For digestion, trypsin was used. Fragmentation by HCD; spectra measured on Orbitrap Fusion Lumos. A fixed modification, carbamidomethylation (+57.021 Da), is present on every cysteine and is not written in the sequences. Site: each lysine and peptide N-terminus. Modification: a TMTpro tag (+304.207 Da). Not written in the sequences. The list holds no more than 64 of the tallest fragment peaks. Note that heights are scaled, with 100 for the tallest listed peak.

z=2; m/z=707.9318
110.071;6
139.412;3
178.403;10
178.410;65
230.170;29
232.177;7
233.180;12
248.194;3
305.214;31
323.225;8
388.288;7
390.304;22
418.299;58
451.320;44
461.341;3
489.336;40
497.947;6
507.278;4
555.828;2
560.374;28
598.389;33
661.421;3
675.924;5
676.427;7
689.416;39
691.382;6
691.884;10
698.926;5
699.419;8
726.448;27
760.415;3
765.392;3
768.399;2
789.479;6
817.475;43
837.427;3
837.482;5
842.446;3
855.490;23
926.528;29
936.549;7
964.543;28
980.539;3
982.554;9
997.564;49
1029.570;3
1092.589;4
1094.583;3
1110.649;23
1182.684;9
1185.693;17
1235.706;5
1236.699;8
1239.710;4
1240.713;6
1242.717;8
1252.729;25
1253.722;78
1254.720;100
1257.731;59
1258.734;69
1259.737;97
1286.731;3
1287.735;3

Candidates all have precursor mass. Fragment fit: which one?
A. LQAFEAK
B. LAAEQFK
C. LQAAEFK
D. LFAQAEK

B, peptide LAAEQFK. The number of matched b and y ions is 4 for A, 12 for B, 6 for C and 4 for D.

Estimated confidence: secure
Peaks accounted for: 305.214 (cleaved tag); 390.304 (a1); 418.299 (b1); 451.320 (y1); 461.341 (a2); 489.336 (b2); 560.374 (b3); 598.389 (y2); 661.421 (a4); 689.416 (b4); 698.926 (precursor-H2O²⁺); 699.419 (precursor-NH3²⁺); 726.448 (y3); 789.479 (a5); 817.475 (b5); 837.482 (y4-H2O); 855.490 (y4); 926.528 (y5); 936.549 (a6); 964.543 (b6); 980.539 (y6-NH3); 997.564 (y6)